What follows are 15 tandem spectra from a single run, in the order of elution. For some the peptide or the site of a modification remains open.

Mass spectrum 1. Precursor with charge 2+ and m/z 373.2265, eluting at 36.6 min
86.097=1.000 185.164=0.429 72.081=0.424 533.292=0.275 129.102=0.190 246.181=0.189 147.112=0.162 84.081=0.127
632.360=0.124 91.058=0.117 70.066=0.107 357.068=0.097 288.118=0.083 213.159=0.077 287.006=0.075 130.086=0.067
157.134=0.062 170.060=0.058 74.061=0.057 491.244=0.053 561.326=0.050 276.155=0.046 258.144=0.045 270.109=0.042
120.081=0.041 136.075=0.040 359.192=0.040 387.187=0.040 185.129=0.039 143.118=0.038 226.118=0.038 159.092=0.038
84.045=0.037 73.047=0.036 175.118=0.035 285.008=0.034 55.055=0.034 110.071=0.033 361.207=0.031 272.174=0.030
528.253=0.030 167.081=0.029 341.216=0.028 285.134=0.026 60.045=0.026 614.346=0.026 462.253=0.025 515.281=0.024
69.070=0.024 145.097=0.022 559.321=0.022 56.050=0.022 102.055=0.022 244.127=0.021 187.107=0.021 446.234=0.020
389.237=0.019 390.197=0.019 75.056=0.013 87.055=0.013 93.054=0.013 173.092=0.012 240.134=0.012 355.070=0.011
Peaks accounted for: y1 +K = 147.11, y2 +V = 246.18, y3 +D = 361.21, y4 +T = 462.25, y5 +A = 533.29, y6 +V = 632.36, b2 +LV = 213.16, y1-H2O = 129.10, y1-NH3 = 130.09, y5-H2O = 515.28, y5-H2O 2+ = 258.14, y6-H2O = 614.35, a2 = 185.16, int(AT-CO) = 145.10, int(AT) = 173.09, int(ATD-H2O) = 270.11, int(ATD) = 288.12, int(VATD) = 387.19, V immonium = 72.08, T immonium = 74.06, K-NH3 immonium = 84.08, L/I immonium = 86.10
Best hit: LVATDVK 0.95
Protein match: Antiviral protein SKI8 (SKI8, Q02793) | Observed mass: 744.438 Da

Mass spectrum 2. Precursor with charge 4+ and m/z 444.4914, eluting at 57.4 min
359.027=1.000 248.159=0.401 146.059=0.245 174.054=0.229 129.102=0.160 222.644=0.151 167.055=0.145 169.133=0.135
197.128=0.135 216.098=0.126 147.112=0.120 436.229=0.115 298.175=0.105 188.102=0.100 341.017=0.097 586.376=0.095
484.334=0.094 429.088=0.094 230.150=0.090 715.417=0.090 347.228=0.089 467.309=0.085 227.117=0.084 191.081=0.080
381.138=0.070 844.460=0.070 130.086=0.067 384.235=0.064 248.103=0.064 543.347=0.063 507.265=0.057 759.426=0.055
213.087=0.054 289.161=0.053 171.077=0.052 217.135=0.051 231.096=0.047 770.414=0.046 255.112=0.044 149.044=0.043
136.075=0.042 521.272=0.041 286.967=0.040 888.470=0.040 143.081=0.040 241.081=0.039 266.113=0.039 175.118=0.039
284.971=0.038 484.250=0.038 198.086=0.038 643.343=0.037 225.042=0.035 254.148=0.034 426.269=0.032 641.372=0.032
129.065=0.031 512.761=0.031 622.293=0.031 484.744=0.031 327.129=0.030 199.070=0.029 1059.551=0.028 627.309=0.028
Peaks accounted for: no ion series assigned
Best hit: no confident match
Observed mass: 1773.936 Da

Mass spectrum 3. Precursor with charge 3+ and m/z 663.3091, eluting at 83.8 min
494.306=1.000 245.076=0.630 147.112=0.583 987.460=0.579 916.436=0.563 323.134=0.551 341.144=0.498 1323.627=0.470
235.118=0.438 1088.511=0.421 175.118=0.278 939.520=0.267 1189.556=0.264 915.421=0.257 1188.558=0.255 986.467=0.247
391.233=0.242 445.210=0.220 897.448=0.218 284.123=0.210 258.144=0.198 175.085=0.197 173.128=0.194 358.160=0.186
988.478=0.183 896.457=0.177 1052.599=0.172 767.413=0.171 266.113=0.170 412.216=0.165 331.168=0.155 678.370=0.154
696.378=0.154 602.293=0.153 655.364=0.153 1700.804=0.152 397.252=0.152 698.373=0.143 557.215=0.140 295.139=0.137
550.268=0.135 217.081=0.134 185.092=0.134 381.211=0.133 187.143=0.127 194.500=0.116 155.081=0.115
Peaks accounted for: no ion series assigned
Best hit: unassigned
Observed mass: 1986.905 Da

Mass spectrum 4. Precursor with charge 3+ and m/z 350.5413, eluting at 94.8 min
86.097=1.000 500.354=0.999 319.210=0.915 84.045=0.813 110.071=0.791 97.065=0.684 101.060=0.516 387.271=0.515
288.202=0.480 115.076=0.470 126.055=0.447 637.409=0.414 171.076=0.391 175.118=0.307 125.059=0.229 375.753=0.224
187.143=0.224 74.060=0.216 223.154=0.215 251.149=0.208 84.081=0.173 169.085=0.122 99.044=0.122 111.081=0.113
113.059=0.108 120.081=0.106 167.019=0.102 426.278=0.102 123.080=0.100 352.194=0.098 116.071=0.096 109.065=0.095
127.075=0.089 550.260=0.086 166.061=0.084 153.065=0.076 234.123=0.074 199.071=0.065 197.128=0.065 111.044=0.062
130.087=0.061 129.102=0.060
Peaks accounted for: no ion series assigned
Best hit: no reliable match
Observed mass: 1048.602 Da

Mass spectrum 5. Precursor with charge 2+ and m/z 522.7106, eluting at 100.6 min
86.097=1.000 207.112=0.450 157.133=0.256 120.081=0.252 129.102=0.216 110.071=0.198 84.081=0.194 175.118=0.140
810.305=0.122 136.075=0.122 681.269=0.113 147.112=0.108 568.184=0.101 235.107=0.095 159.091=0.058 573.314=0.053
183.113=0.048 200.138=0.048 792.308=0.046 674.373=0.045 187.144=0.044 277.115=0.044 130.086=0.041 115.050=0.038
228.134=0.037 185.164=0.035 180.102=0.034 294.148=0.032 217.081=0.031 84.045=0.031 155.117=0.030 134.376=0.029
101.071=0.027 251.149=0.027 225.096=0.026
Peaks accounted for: y1 +R = 175.12, y4 +C(mmts)ED = 568.18, y5 +L = 681.27, y6 +E = 810.31, b2 +SF = 235.11, a2 = 207.11, int(FE) = 277.12, E-H2O immonium = 84.05, L/I immonium = 86.10, F immonium = 120.08
Best hit: SFELC(mmts)EDR 0.75; else none of these 0.25
Observed mass: 1043.407 Da

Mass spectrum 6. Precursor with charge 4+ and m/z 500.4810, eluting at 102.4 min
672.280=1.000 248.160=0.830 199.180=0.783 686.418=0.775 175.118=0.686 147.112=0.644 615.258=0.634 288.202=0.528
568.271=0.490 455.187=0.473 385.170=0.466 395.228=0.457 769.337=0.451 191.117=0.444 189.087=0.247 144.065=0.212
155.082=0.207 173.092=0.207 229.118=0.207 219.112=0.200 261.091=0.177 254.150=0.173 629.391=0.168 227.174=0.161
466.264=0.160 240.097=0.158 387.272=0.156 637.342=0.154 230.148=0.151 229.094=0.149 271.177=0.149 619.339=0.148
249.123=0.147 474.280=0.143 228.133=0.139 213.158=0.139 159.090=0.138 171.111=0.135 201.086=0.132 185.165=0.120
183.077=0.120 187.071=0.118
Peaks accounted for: no ion series assigned
Best hit: no reliable match
Observed mass: 1997.895 Da

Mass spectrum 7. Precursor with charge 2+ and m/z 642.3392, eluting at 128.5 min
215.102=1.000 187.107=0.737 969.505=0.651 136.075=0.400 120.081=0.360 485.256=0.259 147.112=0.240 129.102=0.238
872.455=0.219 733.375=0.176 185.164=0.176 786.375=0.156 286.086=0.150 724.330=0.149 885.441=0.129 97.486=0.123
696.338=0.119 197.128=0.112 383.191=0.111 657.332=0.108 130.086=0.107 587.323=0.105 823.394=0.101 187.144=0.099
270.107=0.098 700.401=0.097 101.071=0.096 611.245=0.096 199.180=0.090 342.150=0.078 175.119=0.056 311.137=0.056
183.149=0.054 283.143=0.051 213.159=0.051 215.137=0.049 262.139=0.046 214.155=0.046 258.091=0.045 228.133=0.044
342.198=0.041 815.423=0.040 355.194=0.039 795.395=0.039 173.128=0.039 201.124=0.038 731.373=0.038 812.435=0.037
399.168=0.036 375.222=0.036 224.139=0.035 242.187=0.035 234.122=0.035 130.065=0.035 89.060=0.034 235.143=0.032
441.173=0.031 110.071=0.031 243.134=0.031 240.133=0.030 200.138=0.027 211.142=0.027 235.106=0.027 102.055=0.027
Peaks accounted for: no ion series assigned
Best hit: unknown
Observed mass: 1282.664 Da

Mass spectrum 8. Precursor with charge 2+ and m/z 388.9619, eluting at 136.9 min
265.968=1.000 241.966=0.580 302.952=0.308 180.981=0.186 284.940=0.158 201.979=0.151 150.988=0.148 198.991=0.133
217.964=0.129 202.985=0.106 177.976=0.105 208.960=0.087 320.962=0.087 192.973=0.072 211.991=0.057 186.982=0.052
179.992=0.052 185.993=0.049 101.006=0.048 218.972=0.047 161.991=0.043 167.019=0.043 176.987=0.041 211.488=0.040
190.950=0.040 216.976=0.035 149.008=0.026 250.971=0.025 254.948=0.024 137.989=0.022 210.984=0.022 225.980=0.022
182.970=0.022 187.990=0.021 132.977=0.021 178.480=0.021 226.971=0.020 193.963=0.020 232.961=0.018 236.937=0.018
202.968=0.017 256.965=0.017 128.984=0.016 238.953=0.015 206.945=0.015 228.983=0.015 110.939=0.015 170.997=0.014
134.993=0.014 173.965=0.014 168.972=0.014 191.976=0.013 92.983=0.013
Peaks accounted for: no ion series assigned
Best hit: unassigned
Observed mass: 775.909 Da

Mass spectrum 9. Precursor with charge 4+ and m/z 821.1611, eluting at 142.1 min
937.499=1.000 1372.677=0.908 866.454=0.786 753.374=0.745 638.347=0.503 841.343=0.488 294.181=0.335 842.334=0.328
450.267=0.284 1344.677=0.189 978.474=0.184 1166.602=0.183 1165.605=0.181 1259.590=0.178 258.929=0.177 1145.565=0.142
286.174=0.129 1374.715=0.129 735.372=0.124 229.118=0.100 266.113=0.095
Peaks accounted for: no ion series assigned
Best hit: no peptide assigned
Observed mass: 3280.615 Da

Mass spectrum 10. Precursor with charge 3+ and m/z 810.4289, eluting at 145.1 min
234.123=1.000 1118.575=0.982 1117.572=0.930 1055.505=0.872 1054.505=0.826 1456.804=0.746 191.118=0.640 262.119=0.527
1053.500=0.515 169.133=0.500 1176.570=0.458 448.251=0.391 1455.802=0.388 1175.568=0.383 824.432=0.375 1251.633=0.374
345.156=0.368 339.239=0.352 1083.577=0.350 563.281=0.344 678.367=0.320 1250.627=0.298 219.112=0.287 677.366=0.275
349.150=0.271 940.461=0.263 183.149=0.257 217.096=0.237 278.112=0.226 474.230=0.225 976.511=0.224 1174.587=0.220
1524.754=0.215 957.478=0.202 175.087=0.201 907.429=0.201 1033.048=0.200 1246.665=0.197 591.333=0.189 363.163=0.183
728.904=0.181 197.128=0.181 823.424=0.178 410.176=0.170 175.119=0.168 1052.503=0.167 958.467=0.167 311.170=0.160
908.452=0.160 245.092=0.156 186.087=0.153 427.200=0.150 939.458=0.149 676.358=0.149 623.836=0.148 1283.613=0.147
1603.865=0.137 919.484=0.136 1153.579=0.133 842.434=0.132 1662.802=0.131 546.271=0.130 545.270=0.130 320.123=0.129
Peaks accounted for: no ion series assigned
Best hit: no reliable match
Observed mass: 2428.265 Da

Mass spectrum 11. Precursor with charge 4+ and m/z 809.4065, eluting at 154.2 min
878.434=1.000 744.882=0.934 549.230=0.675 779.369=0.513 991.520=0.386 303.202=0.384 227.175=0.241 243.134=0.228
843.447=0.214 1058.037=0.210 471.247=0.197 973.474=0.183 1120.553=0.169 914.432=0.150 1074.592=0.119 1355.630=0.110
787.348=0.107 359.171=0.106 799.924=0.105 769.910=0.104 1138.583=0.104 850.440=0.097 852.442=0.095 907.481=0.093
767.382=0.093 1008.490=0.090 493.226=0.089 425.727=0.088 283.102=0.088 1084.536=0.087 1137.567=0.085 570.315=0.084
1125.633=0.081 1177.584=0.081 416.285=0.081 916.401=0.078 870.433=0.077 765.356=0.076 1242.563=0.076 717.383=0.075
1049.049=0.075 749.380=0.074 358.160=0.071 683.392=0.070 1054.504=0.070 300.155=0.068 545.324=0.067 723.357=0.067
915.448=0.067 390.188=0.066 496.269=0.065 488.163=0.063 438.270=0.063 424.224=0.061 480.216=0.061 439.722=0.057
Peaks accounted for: no ion series assigned
Best hit: unknown
Observed mass: 3233.597 Da

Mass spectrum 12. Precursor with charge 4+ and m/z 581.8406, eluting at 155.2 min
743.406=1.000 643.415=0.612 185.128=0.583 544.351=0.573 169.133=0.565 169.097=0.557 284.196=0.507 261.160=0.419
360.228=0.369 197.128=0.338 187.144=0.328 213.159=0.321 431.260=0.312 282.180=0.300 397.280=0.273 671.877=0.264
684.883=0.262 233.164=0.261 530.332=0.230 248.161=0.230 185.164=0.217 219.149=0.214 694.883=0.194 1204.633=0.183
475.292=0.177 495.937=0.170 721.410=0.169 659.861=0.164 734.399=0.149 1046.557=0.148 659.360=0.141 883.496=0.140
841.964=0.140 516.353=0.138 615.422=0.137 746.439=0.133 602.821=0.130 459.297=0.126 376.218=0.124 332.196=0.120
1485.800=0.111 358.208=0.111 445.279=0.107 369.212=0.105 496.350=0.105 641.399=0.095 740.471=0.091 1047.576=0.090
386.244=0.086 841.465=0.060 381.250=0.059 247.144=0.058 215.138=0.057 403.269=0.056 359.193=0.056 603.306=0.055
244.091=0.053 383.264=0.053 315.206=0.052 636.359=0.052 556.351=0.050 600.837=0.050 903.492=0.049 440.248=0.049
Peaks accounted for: no ion series assigned
Best hit: unassigned
Observed mass: 2323.333 Da

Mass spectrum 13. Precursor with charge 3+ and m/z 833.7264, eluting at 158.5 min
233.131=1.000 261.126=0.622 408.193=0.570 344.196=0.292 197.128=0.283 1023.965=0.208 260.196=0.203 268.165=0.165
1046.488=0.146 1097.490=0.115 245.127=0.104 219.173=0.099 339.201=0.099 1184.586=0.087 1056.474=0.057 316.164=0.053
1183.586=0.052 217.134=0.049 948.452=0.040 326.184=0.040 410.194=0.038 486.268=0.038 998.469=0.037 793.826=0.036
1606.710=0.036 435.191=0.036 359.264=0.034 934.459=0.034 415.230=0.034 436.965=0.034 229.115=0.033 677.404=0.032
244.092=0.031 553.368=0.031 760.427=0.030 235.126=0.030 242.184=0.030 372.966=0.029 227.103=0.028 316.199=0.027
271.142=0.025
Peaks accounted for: no ion series assigned
Best hit: no confident match
Observed mass: 2498.157 Da

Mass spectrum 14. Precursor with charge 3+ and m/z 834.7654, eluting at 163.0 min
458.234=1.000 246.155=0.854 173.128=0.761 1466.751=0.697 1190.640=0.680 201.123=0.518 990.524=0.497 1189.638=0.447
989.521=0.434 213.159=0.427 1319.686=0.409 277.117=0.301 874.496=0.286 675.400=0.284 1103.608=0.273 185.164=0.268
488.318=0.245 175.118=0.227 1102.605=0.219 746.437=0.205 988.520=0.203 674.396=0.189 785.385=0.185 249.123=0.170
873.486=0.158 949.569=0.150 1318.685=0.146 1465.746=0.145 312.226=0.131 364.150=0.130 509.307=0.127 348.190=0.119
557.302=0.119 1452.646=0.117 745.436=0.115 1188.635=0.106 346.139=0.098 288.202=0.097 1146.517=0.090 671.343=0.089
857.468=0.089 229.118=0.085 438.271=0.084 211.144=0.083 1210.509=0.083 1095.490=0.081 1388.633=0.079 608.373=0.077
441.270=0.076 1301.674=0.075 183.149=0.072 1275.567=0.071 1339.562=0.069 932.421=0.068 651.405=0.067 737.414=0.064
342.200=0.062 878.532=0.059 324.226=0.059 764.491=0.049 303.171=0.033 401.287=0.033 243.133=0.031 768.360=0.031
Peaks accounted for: no ion series assigned
Best hit: unidentified
Observed mass: 2501.274 Da

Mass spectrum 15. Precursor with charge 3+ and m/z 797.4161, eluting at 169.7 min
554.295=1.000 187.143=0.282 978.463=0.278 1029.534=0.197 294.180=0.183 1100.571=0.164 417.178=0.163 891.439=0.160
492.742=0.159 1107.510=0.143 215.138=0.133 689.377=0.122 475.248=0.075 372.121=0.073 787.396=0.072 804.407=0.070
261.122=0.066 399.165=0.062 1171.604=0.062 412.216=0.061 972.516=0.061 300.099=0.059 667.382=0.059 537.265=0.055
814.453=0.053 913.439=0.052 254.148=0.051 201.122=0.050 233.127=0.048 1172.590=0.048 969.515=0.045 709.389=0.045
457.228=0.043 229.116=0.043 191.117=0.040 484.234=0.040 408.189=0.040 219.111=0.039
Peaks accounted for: no ion series assigned
Best hit: unassigned
Observed mass: 2389.226 Da

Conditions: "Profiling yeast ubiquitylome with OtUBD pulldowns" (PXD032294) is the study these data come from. Sample organism: Saccharomyces cerevisiae. Enzyme used for proteolysis: trypsin. For these measurements the instrument was Q Exactive.